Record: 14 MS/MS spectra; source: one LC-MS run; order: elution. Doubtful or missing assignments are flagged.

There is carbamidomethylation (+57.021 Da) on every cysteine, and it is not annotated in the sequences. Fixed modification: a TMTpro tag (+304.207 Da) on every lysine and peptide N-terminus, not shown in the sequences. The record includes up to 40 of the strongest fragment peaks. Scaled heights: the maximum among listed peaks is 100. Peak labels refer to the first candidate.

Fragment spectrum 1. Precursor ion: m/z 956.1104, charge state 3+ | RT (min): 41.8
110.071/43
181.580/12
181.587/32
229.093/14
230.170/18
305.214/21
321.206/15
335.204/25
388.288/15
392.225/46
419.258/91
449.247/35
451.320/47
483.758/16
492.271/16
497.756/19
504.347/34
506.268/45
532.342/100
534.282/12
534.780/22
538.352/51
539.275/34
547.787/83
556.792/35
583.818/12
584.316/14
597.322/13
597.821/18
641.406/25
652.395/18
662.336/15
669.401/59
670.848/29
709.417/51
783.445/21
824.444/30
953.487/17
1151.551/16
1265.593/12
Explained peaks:
y1 +K: 451.320
y2 +S: 538.352
y3 +N: 652.395
y4 +G: 709.417
y5 +D: 824.444
y6 +E: 953.487
b1 +N: 419.258
b2 +I: 532.342
b3 +H: 669.401
b3^2: 335.204
b4 +N: 783.445
b4^2: 392.225
b5^2 +N: 449.247
b6^2 +N: 506.268
b7^2 +T: 556.792
b9^2 +VE: 670.848
y8-H3PO4: 1151.551
y9-H3PO4: 1265.593
b6-NH3^2: 497.756
b7-H2O^2: 547.787
b8-H2O^2: 597.322
b9-NH3^2: 662.336
a2: 504.347
a3: 641.406
internal-NN: 229.093
imm H: 110.071
intact tag: 305.214
b8-H2O^2 isotope: 597.821
Match: NIHNNNTVEYNS[+79.9663]EEDGNSK (0.95)

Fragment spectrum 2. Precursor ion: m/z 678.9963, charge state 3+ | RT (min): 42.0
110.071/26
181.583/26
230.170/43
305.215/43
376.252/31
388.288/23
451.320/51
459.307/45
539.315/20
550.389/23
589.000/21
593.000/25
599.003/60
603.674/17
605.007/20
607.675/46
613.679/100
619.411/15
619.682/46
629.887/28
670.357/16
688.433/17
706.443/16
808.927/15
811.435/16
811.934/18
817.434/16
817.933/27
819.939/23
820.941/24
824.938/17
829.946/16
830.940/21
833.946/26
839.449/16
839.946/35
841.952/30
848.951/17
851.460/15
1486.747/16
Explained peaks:
y1 +K: 451.320
y2 +V: 550.389
b1 +A: 376.252
b2 +Y: 539.315
b3 +M: 670.357
y3-H3PO4: 619.411
y4-H3PO4: 706.443
imm H: 110.071
intact tag: 305.215
Match: AYMTS[+79.9663]RHSS[+79.9663]VK (0.65); alternatively AYMT[+79.9663]SRHSS[+79.9663]VK (0.25)
Same sequence; the site is what is uncertain.

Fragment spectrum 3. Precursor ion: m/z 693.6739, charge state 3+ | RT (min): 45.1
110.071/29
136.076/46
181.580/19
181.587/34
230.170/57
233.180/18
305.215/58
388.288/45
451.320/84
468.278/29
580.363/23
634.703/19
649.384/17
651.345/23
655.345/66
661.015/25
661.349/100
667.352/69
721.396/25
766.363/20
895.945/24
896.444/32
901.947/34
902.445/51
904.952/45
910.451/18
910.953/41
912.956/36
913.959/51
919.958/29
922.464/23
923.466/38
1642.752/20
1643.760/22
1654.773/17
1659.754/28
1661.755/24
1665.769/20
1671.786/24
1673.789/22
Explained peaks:
y1 +K: 451.320
y2 +E: 580.363
b1 +Y: 468.278
y3-H3PO4: 649.384
b3-NH3: 721.396
prec-H3PO4^3: 661.015
imm Y: 136.076
intact tag: 305.215
Match: YNRYTENSS[+79.9663]EK (0.65); alternatively YNRYTENS[+79.9663]SEK (0.15); alternatively YNRY[+79.9663]TENSSEK (0.05); alternatively something unlisted (0.15)
Same sequence; the site is what is uncertain.

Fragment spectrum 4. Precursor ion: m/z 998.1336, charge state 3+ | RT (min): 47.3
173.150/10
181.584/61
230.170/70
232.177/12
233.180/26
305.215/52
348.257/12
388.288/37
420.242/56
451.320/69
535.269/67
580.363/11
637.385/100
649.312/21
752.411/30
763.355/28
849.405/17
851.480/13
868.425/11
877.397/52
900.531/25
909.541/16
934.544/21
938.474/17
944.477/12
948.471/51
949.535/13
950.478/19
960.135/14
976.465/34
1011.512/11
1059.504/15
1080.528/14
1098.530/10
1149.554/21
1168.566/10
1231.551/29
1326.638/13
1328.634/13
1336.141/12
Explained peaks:
y1 +K: 451.320
y2 +E: 580.363
y3 +G: 637.385
y4 +D: 752.411
y5 +V: 851.480
y6 +C: 1011.512
b1 +D: 420.242
b2 +D: 535.269
b3 +N: 649.312
b4 +N: 763.355
b5 +N: 877.397
b6 +V: 976.465
y7-H3PO4: 1080.528
b7-CH4SO: 1059.504
b9-CH4SO: 1231.551
a5: 849.405
a6: 948.471
intact tag: 305.215
Match: DDNNNVM[+15.9949]GDKSS[+79.9663]CVDGEK (0.65); alternatively DDNNNVM[+15.9949]GDKS[+79.9663]SCVDGEK (0.35)
Same sequence; the site is what is uncertain.

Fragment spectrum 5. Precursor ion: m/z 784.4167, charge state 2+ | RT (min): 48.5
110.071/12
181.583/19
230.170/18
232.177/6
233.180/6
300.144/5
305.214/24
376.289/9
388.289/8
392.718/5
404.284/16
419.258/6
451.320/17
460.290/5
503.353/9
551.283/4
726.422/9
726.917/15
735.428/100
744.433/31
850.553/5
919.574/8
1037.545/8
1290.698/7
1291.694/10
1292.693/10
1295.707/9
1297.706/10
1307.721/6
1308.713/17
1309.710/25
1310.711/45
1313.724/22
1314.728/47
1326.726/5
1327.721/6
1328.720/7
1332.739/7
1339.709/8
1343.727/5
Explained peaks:
y1 +K: 451.320
b1 +V: 404.284
b2 +V: 503.353
a1: 376.289
prec-H3PO4^2: 735.428
intact tag: 305.214
Match: VVS[+79.9663]SSESGK (0.35); alternatively VVSS[+79.9663]SESGK (0.25); alternatively VVSSSES[+79.9663]GK (0.15); alternatively VVSSS[+79.9663]ESGK (0.10)
Same sequence; the site is what is uncertain.

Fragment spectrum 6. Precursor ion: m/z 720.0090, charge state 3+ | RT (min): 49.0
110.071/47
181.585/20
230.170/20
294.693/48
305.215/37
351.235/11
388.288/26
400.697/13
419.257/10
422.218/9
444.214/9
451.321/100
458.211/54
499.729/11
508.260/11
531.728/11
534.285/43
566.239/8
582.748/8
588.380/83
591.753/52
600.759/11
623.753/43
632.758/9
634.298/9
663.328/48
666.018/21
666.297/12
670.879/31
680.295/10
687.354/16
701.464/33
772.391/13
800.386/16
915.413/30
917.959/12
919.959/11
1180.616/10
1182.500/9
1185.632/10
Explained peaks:
y1 +K: 451.321
y2 +H: 588.380
y2^2: 294.693
y3 +L: 701.464
y3^2: 351.235
b1 +N: 419.257
b2 +D: 534.285
b3 +E: 663.328
b4 +H: 800.386
b4^2: 400.697
b5 +D: 915.413
b5^2: 458.211
b6^2 +M[+15.9949]: 531.728
b7-H3PO4^2: 566.239
b8-H3PO4^2: 623.753
b9-H3PO4^2: 680.295
a4: 772.391
prec-H3PO4^3: 687.354
imm H: 110.071
intact tag: 305.215
Match: NDEHDM[+15.9949]S[+79.9663]DILHK (0.99)

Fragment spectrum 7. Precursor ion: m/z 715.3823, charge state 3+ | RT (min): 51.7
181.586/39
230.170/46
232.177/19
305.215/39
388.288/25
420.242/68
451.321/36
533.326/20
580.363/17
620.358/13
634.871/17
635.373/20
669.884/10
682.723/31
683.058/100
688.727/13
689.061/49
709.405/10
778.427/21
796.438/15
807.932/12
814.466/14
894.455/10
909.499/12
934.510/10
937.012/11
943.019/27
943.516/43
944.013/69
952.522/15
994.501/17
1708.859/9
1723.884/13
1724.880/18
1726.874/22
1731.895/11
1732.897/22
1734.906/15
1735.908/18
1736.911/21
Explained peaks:
y1 +K: 451.321
y2 +E: 580.363
y3 +E: 709.405
b1 +D: 420.242
b2 +I: 533.326
b3 +S: 620.358
b6^2 +KTD: 634.871
y4-H3PO4: 778.427
y6-H3PO4: 994.501
prec-H3PO4^3: 682.723
intact tag: 305.215
b6^2 isotope: 635.373
Match: DISKTDS[+79.9663]EEK (0.90); alternatively DISKT[+79.9663]DSEEK (0.10)
Same sequence; the site is what is uncertain.

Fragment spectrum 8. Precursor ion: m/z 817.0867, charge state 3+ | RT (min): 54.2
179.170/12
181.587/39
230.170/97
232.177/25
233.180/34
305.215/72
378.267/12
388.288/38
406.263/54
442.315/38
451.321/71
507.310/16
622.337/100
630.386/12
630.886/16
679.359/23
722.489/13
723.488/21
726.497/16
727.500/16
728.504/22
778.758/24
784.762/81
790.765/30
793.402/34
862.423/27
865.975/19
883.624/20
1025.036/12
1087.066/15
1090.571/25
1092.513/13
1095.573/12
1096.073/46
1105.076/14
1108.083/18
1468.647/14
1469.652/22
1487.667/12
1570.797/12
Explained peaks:
y1 +K: 451.321
y2 +K: 883.624
y2^2: 442.315
y5^2 +FND: 630.386
b1 +T: 406.263
b2 +T: 507.310
b3 +D: 622.337
b4 +G: 679.359
b5 +N: 793.402
b6-H3PO4: 862.423
b8-H3PO4: 1092.513
b11-H3PO4: 1468.647
a1: 378.267
intact tag: 305.215
y5^2 isotope: 630.886
b11-H3PO4 isotope: 1469.652
Match: TTDGNS[+79.9663]TEFNDKK (0.80); alternatively TTDGNST[+79.9663]EFNDKK (0.20)
Same sequence; the site is what is uncertain.

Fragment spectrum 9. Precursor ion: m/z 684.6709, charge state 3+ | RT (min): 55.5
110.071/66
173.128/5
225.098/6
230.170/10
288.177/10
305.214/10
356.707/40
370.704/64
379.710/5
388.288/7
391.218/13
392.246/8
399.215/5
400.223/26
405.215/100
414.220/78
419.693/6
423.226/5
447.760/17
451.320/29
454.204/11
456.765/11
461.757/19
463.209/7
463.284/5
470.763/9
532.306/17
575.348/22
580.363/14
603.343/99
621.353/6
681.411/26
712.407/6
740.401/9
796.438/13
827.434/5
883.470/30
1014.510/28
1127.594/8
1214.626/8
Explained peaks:
y1 +K: 451.320
y2 +E: 580.363
y3 +T: 681.411
y4 +D: 796.438
y5 +S: 883.470
y6 +M: 1014.510
y7 +I: 1127.594
y8 +S: 1214.626
b1 +S: 392.246
b2 +A: 463.284
b5^2 +S[+79.9663]AH: 419.693
b6^2 +S: 463.209
b3-H3PO4: 532.306
b4-H3PO4: 603.343
b5-H3PO4: 740.401
b5-H3PO4^2: 370.704
b6-H3PO4: 827.434
b6-H3PO4^2: 414.220
b6-H2O^2: 454.204
b7-H3PO4^2: 470.763
internal-HS: 225.098
imm H: 110.071
intact tag: 305.214
Match: SAS[+79.9663]AHSIMSDTEK (0.98)

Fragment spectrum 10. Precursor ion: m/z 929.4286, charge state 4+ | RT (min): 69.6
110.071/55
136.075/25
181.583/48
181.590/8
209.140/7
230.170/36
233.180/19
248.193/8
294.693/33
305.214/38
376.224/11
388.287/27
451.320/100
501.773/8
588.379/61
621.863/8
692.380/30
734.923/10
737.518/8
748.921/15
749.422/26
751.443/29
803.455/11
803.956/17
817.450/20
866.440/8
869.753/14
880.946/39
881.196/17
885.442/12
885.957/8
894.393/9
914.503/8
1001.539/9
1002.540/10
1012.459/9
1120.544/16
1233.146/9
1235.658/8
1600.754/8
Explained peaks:
y1 +K: 451.320
y2 +H: 588.379
y2^2: 294.693
y3 +Y: 751.443
y3^2: 376.224
y4 +Y: 914.503
y5 +S: 1001.539
b1 +K: 737.518
b9^2: 866.440
b7-H3PO4^2: 692.380
b8-H3PO4^2: 748.921
b9-H3PO4^2: 817.450
imm H: 110.071
imm Y: 136.075
intact tag: 305.214
b8-H3PO4^2 isotope: 749.422
y5 isotope: 1002.540
Match: KYGS[+79.9663]NENLHVNS[+79.9663]DEENDSYYHK (0.85); alternatively something unlisted (0.15)

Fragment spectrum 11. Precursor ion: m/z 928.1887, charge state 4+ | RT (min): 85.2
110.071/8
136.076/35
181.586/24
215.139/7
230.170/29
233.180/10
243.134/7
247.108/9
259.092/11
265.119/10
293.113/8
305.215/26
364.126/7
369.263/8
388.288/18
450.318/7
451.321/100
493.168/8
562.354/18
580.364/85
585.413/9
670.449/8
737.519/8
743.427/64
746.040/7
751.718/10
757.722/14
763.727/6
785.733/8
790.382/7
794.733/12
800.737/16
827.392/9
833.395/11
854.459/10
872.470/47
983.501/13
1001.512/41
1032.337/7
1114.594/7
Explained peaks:
y1 +K: 451.321
y2 +E: 580.364
y3 +Y: 743.427
y4 +E: 872.470
y5 +E: 1001.512
y6 +I: 1114.594
b1 +K: 737.519
b1^2: 369.263
b2^2 +K: 585.413
y2-H2O: 562.354
y4-H2O: 854.459
y5-H2O: 983.501
b4-H3PO4^2: 670.449
internal-EI-CO: 215.139
internal-EI: 243.134
internal-EE: 259.092
internal-EY-CO: 265.119
internal-EY: 293.113
imm Y: 136.076
intact tag: 305.215
Match: KKTS[+79.9663]CS[+79.9663]ENNDDDEIEEYEK (0.65); alternatively KKT[+79.9663]SCS[+79.9663]ENNDDDEIEEYEK (0.30)
Same sequence; the site is what is uncertain.

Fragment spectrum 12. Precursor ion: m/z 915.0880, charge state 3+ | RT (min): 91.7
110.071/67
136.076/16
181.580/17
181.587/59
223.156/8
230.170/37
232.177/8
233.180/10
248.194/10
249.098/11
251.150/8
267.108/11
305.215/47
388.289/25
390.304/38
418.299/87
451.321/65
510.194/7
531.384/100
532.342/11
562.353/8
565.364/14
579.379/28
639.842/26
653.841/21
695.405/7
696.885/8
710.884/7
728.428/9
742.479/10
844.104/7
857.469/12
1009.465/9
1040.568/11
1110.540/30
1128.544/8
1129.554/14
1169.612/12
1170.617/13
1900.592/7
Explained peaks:
y1 +K: 451.321
y2 +Q: 579.379
y4 +YD: 857.469
b1 +I: 418.299
b2 +I: 531.384
b4 +PN: 742.479
y2-NH3: 562.353
y7-H3PO4: 1128.544
b7-H3PO4: 1040.568
b8-H3PO4: 1169.612
b9-H3PO4^2: 653.841
a1: 390.304
internal-HL-CO: 223.156
internal-EH-H2O: 249.098
internal-HL: 251.150
internal-EH: 267.108
imm H: 110.071
imm Y: 136.076
intact tag: 305.215
b8-H3PO4 isotope: 1170.617
Match: IIPNNS[+79.9663]DEHLSS[+79.9663]DYDQK (0.60); alternatively IIPNNS[+79.9663]DEHLS[+79.9663]SDYDQK (0.40)
Same sequence; the site is what is uncertain.

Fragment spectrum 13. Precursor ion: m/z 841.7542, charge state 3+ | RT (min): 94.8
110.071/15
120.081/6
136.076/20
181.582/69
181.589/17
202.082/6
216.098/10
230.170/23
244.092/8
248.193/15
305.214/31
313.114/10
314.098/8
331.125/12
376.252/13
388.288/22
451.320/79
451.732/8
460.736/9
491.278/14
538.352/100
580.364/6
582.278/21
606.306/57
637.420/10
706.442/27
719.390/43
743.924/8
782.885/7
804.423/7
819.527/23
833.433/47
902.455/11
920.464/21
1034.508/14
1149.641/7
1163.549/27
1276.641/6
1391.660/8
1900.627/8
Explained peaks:
y1 +K: 451.320
y2 +S: 538.352
y3 +V: 637.420
y4 +S[+79.9663]: 804.423
b1 +A: 376.252
b2 +D: 491.278
b3 +D: 606.306
b4 +L: 719.390
b5 +N: 833.433
b6 +S: 920.464
b7 +N: 1034.508
b8 +E: 1163.549
b9 +L: 1276.641
b10 +D: 1391.660
y4-H3PO4: 706.442
y5-H3PO4: 819.527
y8-H3PO4: 1149.641
b6-H2O: 902.455
internal-NS: 202.082
internal-NT: 216.098
internal-NE: 244.092
internal-SNE-H2O: 313.114
internal-SNE: 331.125
intact tag: 305.214
Match: ADDLNSNELDNTLS[+79.9663]VSK (0.99)

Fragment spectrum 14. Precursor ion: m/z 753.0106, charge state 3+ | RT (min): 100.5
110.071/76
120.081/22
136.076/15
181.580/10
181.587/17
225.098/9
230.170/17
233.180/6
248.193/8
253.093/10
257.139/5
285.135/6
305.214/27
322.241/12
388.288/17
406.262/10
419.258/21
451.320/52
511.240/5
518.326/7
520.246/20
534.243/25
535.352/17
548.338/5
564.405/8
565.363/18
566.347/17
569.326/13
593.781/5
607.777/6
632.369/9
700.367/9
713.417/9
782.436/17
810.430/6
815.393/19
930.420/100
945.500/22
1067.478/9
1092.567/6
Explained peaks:
y1 +K: 451.320
y2 +D: 566.347
y3 +F: 713.417
b1 +T: 406.262
b2 +Y: 569.326
b3 +M: 700.367
b4 +D: 815.393
b5 +D: 930.420
b6 +H: 1067.478
b6^2: 534.243
b7^2 +F: 607.777
y2-H2O: 548.338
y4-H3PO4: 782.436
y5-H3PO4: 945.500
y6-H3PO4: 1092.567
internal-DH-CO: 225.098
internal-DH: 253.093
internal-HF-CO: 257.139
internal-HF: 285.135
imm H: 110.071
imm F: 120.081
imm Y: 136.076
intact tag: 305.214
Match: TYMDDHFYS[+79.9663]FDK (0.99)

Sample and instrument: The sample was prepared from Plasmodium falciparum 3D7. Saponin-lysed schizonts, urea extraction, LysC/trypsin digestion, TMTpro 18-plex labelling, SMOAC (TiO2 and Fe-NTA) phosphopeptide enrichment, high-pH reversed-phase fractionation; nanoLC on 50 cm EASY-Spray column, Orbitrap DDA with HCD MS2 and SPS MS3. Experimental condition: strain: 3D7; material: schizonts; treatment: compound 2 for 2 h then washout for 15 min; extract: phosphopeptides (SMOAC TiO2 and Fe-NTA), high pH reversed-phase fraction; tmt mix: PKG-GFP control, pkg T695A and pkg T695E lines (rapamycin treated), 3 biological x 2 technical replicates; fraction: 4. Proteins were cut into peptides with trypsin. Fragmentation by HCD; spectra measured on Orbitrap Eclipse.